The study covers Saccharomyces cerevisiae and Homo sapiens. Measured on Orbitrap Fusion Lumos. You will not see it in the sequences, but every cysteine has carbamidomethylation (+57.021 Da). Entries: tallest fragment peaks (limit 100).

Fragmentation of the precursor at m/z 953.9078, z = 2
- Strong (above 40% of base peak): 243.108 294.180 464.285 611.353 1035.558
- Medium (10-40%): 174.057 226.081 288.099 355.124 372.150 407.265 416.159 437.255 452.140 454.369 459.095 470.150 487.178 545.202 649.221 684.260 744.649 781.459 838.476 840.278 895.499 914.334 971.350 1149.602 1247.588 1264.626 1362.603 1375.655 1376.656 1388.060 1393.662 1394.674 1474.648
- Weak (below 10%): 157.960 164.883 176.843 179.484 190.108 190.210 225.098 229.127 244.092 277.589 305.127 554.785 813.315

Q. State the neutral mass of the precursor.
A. The m/z less the proton mass (1.00728), all multiplied by 2, is 1905.801 Da.

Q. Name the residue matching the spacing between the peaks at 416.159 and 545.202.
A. The separation is 129.043, consistent with glutamate (E) at residue mass 129.043.

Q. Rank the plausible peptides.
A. [Acetyl]-MNQEDNT[Phospho]GGGGIFGLFK [0.99]

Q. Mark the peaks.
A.
174.057  b1
243.108  NQ internal
288.099  b2
294.180  y2
372.150  NQE internal
407.265  y3
416.159  b3
464.285  y4
487.178  NQED internal
545.202  b4
611.353  y5
781.459  y7
838.476  y8
895.499  y9
914.334  b8-H3PO4
971.350  b9-H3PO4
1035.558  y11-H3PO4
1149.602  y12-H3PO4
1247.588  y12
1264.626  y13-H3PO4
1362.603  y13
1393.662  y14-H3PO4
1394.674  y14-H3PO4+i